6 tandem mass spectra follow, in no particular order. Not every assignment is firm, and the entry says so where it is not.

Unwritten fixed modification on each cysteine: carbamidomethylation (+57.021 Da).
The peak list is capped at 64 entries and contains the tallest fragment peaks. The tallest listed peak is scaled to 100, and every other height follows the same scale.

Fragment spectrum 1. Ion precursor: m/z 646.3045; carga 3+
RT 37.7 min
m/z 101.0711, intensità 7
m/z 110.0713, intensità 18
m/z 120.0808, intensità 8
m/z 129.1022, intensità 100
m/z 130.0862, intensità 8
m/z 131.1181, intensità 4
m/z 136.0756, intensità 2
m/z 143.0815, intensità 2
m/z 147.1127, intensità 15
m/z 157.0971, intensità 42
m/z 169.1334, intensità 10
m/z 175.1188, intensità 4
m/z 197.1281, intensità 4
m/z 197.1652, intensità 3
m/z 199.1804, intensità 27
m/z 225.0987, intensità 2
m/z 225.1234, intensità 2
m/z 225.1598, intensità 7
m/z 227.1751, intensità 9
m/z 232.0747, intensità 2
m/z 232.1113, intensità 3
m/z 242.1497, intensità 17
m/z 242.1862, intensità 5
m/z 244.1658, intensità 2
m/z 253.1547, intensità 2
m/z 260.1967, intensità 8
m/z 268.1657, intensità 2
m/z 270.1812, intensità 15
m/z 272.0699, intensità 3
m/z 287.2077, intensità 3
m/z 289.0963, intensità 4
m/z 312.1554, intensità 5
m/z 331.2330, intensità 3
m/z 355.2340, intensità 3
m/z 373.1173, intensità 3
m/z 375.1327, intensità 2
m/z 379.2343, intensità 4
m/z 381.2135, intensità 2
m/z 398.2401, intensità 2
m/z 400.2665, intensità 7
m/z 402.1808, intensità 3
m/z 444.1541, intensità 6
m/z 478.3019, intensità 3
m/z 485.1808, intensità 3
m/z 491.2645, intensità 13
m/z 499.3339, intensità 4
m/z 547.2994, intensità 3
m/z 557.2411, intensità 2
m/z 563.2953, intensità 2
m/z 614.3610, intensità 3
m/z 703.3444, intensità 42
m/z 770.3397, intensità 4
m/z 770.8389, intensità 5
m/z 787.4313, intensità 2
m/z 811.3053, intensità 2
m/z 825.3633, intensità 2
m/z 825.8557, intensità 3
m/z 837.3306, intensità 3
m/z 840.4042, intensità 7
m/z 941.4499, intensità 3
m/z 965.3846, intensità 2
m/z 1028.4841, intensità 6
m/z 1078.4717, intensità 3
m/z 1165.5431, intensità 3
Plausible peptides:
1. [Carbamyl]-LLQCVDHSTHPDCALK	99%
Formula: C80H129N25O27S2
Share of listed intensity explained: 70%
Organism: Homo sapiens
Peak assignments: 147.11 is y1; 260.20 is y2; 331.23 is y3; 491.26 is y4; 703.34 is y6; 840.40 is y7; 941.45 is y8; 1028.48 is y9; 1165.54 is y10; 770.34 is y13^2; 157.10 is b1; 270.18 is b2; 398.24 is b3; 130.09 is y1-17; 825.36 is y14-18^2; 825.86 is y14-17^2; 381.21 is b3-17; 129.10 is a1; 242.19 is a2; 225.10 is internal HS; 232.07 is internal CA; 242.15 is internal LQ; 289.10 is internal QC; 373.12 is internal PDC; 375.13 is internal CVD; 402.18 is internal LQC; 444.15 is internal PDCA; 557.24 is internal PDCAL; 101.07 is imm. Q; 110.07 is imm. H; 770.84 is y13^2 iso1

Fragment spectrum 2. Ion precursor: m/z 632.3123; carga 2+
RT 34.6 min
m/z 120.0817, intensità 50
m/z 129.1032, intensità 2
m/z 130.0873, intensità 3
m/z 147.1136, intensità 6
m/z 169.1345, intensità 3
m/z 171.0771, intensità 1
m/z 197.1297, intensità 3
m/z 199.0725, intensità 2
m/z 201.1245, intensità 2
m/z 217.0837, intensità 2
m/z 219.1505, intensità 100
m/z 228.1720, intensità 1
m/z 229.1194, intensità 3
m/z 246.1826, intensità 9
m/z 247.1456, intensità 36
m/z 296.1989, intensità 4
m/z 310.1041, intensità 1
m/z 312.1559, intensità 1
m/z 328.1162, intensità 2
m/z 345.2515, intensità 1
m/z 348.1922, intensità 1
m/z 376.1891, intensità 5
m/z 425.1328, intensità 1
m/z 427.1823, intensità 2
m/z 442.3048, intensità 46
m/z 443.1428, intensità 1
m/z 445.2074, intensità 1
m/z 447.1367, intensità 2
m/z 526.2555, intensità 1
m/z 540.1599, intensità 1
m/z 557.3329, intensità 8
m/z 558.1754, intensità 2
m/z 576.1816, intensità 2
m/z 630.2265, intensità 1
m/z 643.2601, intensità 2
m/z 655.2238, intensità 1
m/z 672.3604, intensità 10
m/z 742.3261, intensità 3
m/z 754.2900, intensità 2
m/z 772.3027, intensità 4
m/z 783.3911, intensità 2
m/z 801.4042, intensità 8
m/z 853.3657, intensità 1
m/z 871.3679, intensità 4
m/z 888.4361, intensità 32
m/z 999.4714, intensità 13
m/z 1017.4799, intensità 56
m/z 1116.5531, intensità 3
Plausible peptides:
1. FVESEDDPVVK	99%
Formula: C56H86N12O21
Share of listed intensity explained: 93%
Organism: Homo sapiens
Peak assignments: 147.11 is y1; 246.18 is y2; 345.25 is y3; 442.30 is y4; 557.33 is y5; 672.36 is y6; 801.40 is y7; 888.44 is y8; 1017.48 is y9; 1116.55 is y10; 247.15 is b2; 376.19 is b3; 129.10 is y1-18; 130.09 is y1-17; 228.17 is y2-18; 783.39 is y7-18; 999.47 is y9-18; 445.21 is b4-18; 219.15 is a2; 348.19 is a3; 169.13 is internal PV-28; 197.13 is internal PV; 199.07 is internal ES-18; 201.12 is internal VE-28; 217.08 is internal ES; 229.12 is internal VE; 296.20 is internal PVV; 312.16 is internal DPV; 328.12 is internal DDP; 427.18 is internal DDPV; 447.14 is internal SEDD; 120.08 is imm. F

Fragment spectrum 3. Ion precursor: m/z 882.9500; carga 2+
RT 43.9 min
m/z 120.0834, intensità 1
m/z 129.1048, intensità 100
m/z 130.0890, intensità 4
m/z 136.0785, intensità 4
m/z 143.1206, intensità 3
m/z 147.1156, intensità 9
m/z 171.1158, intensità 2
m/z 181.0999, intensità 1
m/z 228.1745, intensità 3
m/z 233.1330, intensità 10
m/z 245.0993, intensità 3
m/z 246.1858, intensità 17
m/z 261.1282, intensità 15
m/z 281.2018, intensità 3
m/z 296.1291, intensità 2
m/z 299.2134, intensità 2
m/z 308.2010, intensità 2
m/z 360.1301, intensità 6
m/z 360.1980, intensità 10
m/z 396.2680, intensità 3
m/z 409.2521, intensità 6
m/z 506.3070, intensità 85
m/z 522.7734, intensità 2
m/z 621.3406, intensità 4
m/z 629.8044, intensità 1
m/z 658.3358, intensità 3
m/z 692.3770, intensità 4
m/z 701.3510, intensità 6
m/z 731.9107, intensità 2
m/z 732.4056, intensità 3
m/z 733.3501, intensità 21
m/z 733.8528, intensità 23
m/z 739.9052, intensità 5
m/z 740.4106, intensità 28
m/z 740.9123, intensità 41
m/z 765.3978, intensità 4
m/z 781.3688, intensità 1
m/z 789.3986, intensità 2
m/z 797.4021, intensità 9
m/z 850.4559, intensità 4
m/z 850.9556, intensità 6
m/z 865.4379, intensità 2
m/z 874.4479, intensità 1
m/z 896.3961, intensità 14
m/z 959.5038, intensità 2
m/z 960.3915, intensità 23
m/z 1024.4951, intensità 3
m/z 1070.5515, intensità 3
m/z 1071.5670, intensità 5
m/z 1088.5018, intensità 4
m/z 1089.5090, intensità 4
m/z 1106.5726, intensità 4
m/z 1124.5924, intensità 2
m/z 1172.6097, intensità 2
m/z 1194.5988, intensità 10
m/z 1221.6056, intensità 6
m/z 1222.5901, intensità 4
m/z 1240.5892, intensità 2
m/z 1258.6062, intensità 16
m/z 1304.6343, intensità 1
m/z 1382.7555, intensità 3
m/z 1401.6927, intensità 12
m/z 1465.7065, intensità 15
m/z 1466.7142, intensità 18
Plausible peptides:
1. GLKPMDFNGLADPYVK	99%
Formula: C81H125N19O23S
Share of listed intensity explained: 47%
Organism: Homo sapiens
Peak assignments: 147.12 is y1; 246.19 is y2; 409.25 is y3; 506.31 is y4; 621.34 is y5; 692.38 is y6; 1466.71 is y13; 171.12 is b2; 299.21 is b3; 396.27 is b4; 129.10 is y1-18; 130.09 is y1-17; 228.17 is y2-18; 959.50 is y9-17; 1106.57 is y10-17; 1221.61 is y11-17; 281.20 is b3-18; 143.12 is a2; 874.45 is prec-17^2; 360.20 is internal PYV; 120.08 is imm. F; 136.08 is imm. Y

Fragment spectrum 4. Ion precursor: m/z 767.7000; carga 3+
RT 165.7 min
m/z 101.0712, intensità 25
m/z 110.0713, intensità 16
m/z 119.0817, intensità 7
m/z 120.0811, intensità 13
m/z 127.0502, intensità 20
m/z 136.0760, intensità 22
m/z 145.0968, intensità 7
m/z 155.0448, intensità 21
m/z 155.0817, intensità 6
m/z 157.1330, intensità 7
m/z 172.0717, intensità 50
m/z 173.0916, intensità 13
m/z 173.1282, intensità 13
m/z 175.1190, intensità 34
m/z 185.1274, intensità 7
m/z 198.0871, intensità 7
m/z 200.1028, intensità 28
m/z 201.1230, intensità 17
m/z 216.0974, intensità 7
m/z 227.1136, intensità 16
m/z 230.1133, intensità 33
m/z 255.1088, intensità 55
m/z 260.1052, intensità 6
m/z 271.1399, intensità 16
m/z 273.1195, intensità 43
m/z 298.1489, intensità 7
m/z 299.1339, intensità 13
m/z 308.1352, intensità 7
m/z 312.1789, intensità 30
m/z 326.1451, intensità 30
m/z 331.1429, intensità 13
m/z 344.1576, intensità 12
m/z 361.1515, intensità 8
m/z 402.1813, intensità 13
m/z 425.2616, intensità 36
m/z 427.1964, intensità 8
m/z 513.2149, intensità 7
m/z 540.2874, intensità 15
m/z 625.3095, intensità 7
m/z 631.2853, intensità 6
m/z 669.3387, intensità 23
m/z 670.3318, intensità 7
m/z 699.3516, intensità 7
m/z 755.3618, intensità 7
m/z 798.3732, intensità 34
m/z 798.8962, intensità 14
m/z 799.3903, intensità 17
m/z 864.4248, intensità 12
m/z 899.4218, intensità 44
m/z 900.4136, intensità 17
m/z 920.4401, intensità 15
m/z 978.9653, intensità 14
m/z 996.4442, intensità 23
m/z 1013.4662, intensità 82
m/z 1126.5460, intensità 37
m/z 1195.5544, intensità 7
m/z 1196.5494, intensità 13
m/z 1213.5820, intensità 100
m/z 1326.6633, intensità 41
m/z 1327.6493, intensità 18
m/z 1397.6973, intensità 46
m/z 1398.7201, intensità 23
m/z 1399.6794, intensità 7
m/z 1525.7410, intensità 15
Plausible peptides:
1. GNTATQMAQALSLNTEEDIHR via the M+1 peak	75%
2. GNTATQ[Deamidated]MAQALSLNTEEDIHR	15%
Deamidation and a 13C precursor both add about 1 Da.
Organism: Homo sapiens
Peak assignments, taking the likeliest candidate: 175.12 is y1; 312.18 is y2; 425.26 is y3; 540.29 is y4; 669.34 is y5; 798.37 is y6; 899.42 is y7; 1013.47 is y8; 1126.55 is y9; 1213.58 is y10; 1326.66 is y11; 1397.70 is y12; 699.35 is y12^2; 1525.74 is y13; 798.90 is y14^2; 864.42 is y15^2; 978.97 is y17^2; 172.07 is b2; 273.12 is b3; 344.16 is b4; 996.44 is y8-17; 1195.55 is y10-18; 1196.55 is y10-17; 155.04 is b2-17; 255.11 is b3-18; 326.15 is b4-18; 427.20 is b5-18; 145.10 is internal TA-28; 155.08 is internal TA-18; 157.13 is internal AL-28; 173.09 is internal TA; 173.13 is internal LS-28; 185.13 is internal AL; 198.09 is internal NT-18; 200.10 is internal AQ; 201.12 is internal LS; 216.10 is internal NT; 230.11 is internal TQ; 260.11 is internal QM; 271.14 is internal AQA; 331.14 is internal QMA; 361.15 is internal TQM; 402.18 is internal MAQA; 101.07 is imm. Q; 110.07 is imm. H

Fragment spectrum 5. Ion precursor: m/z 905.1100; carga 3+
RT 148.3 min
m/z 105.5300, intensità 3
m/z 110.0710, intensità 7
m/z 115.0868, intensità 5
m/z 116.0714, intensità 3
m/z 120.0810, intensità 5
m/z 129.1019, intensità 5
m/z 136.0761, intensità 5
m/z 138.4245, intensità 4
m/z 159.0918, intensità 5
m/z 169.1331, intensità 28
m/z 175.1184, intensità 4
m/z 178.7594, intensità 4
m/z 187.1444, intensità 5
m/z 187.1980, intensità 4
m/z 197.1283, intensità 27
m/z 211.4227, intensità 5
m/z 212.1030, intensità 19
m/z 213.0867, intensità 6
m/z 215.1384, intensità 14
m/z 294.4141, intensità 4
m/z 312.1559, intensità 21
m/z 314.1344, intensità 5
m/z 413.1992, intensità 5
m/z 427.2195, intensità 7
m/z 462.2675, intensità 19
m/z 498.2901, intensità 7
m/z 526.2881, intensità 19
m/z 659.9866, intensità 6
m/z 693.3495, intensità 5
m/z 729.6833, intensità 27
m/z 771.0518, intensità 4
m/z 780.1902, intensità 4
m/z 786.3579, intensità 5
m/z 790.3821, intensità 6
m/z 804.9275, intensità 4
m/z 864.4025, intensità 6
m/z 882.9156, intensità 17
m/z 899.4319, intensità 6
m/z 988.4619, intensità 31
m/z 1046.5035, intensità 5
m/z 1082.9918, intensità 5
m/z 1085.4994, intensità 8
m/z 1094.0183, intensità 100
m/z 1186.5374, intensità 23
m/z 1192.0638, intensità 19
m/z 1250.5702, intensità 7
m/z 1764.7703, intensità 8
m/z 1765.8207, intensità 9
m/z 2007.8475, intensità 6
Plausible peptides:
1. LTDPVPNPNPHESKPWYYDSLSR via the M+1 peak	90%
Formula: C123H178N32O38
Share of listed intensity explained: 67%
Organism: Homo sapiens
Peak assignments: 175.12 is y1; 462.27 is y4; 1186.54 is y9; 882.92 is y14^2; 988.46 is y16^2; 1094.02 is y18^2; 1192.06 is y20^2; 215.14 is b2; 427.22 is b4; 526.29 is b5; 1085.50 is y18-17^2; 197.13 is b2-18; 312.16 is b3-18; 187.14 is a2; 498.29 is a5; 212.10 is internal PN; 213.09 is internal DP; 314.13 is internal TDP; 413.20 is internal TDPV; 110.07 is imm. H; 136.08 is imm. Y; 159.09 is imm. W

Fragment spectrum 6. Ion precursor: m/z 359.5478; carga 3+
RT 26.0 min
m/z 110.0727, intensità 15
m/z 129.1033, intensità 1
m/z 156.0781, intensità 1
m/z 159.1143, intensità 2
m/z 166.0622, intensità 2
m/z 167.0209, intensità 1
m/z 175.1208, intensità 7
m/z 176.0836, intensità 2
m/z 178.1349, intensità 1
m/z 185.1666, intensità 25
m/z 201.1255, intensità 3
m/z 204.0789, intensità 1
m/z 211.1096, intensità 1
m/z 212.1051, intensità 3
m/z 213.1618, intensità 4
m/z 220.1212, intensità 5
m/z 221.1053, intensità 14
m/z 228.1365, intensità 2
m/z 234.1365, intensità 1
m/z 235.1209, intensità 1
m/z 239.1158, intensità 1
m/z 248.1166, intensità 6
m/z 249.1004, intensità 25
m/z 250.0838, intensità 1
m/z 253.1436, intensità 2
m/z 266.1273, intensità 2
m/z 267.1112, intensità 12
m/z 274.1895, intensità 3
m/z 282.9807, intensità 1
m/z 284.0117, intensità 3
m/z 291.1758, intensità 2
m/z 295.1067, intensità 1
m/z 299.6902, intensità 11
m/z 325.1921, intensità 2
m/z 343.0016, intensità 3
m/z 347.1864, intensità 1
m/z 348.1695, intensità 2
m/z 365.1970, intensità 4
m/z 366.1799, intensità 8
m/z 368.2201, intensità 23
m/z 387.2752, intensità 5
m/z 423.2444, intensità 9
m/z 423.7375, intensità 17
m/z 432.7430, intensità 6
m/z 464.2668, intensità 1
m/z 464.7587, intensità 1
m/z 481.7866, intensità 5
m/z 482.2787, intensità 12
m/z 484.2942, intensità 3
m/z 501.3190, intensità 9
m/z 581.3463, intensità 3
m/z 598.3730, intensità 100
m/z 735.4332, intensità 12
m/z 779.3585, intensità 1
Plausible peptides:
1. LVQ[Deamidated]HPNIVR	99%
Formula: C48H81N15O13
Share of listed intensity explained: 69%
Organism: Homo sapiens
Peak assignments: 175.12 is y1; 274.19 is y2; 387.28 is y3; 501.32 is y4; 598.37 is y5; 299.69 is y5^2; 735.43 is y6; 368.22 is y6^2; 432.74 is y7^2; 482.28 is y8^2; 213.16 is b2; 484.29 is y4-17; 581.35 is y5-17; 291.18 is y5-17^2; 185.17 is a2; 212.11 is internal PN; 228.14 is internal NI; 235.12 is internal HP; 239.12 is internal Q[Deamidated]H-28; 267.11 is internal Q[Deamidated]H; 325.19 is internal PNI; 366.18 is internal VQ[Deamidated]H; 110.07 is imm. H

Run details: Sample species: Homo sapiens. Digestion: trypsin. Frag. method: HCD.